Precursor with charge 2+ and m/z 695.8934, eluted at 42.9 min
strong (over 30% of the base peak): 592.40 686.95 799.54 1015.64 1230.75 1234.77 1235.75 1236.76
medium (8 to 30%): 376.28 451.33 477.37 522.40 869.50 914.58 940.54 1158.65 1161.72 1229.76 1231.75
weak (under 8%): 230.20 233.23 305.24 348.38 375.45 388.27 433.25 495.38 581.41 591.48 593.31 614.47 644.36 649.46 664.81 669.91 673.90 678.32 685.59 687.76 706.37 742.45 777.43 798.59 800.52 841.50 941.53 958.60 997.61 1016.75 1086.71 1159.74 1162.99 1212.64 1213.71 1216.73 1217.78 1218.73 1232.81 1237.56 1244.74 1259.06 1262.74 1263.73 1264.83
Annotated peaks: y1 +K(tmtpro) 451.33, y2 +Y 614.47, y3 +A 685.59, y4 +G 742.45, y5 +G 799.54, y6 +D 914.58, y7 +T 1015.64, b1 +(tmtpro)-A 376.28, b2 +T 477.37, b3 +D 592.40, b4 +G 649.46, b5 +G 706.37, b6 +A 777.43, b7 +Y 940.54, y7-H2O 997.61, a1 348.38, parent-H2O 2+ 686.95, b3 iso1 593.31, y5 iso1 800.52, b7 iso1 941.53, y7 iso1 1016.75
Candidates, best first: {"(tmtpro)-ATDGGAYK(tmtpro)": "99%"}
Formula: C49[13C]14H101N11[15N]4O19; Calculated monoisotopic mass: 1389.7749 Da; Error: -1.9 ppm; Intensity explained: 48%; Bonds covered: 7 of 7; Cleavage: one end was not made by the enzyme; Order not fixed by the main ion series: none

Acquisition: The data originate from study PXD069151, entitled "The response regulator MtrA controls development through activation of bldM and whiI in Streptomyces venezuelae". organism=Streptomyces venezuelae. The study asks how the response regulator MtrA controls development in Streptomyces venezuelae, whose deletion mutant is bald on R2YE but sporulates on MYM agar. Wild-type and mtrA deletion strains were grown on MYM or R2YE (without glucose) agar and compared by TMT-multiplexed proteomics. Mycelium from 5-day agar colonies lysed (SDS, French press, boiling), methanol/chloroform precipitated, trypsin digested, TMT16plex (12 channels) labelled, pooled, high-pH reversed-phase fractionated, analysed on Orbitrap Eclipse with RTS. Recorded for this sample: strain: NRRL B-65442; material: mycelium from agar colonies; time: 5 days; mixed channels: wild type and mtrA deletion, each on MYM agar and R2YE agar; genome: NZ_CP018074.1. Digestion: trypsin. Which instrument and fragmentation? Orbitrap Eclipse and CID. MS2 resolution: low (0.5 m/z tolerance).